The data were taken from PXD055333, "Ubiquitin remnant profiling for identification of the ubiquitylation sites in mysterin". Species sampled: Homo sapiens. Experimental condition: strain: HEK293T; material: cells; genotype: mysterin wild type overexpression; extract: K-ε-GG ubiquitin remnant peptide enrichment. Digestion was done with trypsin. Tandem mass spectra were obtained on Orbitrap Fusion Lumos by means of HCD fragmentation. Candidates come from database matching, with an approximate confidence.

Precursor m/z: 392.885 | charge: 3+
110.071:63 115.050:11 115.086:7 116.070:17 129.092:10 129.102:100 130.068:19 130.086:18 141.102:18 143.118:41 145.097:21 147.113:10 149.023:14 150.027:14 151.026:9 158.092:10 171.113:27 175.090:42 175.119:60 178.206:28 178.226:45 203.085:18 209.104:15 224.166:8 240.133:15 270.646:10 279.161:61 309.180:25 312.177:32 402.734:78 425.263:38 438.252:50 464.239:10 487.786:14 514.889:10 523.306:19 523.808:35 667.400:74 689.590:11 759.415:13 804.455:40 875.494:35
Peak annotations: {"175.119": "y1+ +R", "312.177": "y2+ +H", "425.263": "y3+ +I", "667.400": "y4+ +K[GG]", "804.455": "y5+ +H", "402.734": "y5++", "875.494": "y6+ +A", "438.252": "y6++", "487.786": "y7++ +V", "523.306": "y8++ +A", "203.085": "b2+ +MA", "158.092": "y1-NH3+", "175.090": "a2+", "143.118": "int(AV-CO)", "171.113": "int(AV)", "209.104": "int(AH)", "110.071": "immonium H"}
Ranking:
- MAVAHK[GG]IHR (99%)
Elemental formula: C50H85N19O12S
Intensity explained: 55%
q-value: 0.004
Protein: DIS3-like exonuclease 2 (DIS3L2, Q8IYB7)
Location: 591-599
Taxon: Homo sapiens
Peptide ends: one end was not made by the enzyme
Order not fixed by the main ion series: none